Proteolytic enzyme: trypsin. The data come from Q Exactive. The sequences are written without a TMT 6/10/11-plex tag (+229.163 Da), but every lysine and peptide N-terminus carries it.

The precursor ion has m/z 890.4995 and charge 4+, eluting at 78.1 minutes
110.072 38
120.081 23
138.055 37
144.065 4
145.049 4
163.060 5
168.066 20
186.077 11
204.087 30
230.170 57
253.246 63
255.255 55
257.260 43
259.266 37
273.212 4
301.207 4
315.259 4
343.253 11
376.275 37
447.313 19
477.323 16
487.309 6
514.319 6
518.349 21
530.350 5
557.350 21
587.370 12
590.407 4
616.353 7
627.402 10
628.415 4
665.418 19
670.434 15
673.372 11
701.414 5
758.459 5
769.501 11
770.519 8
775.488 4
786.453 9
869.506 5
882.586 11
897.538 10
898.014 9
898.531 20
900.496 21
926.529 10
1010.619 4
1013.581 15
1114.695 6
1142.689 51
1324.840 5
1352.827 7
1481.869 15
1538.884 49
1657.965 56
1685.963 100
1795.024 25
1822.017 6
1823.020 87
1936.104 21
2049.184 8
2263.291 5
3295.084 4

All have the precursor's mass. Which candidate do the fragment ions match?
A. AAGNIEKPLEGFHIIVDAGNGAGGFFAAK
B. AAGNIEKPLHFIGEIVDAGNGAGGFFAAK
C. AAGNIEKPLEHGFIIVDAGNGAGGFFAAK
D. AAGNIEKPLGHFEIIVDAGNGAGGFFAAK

The answer is A, AAGNIEKPLEGFHIIVDAGNGAGGFFAAK.

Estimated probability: 99%
Fragment matches:
* 110.072 = imm(H)
* 120.081 = imm(F)
* 230.170 = cleaved tag
* 273.212 = a1
* 301.207 = b1
* 376.275 = y1
* 447.313 = y2
* 487.309 = internal-EK
* 518.349 = y3
* 665.418 = y4
* 869.506 = y6
* 926.529 = y7
* 1114.695 = a7
* 1142.689 = b7
* 1324.840 = a9
* 1352.827 = b9
* 1481.869 = b10
* 1538.884 = b11
* 1657.965 = a12
* 1685.963 = b12
* 1795.024 = a13
* 1823.020 = b13
* 1936.104 = b14
* 2049.184 = b15
* 2263.291 = b17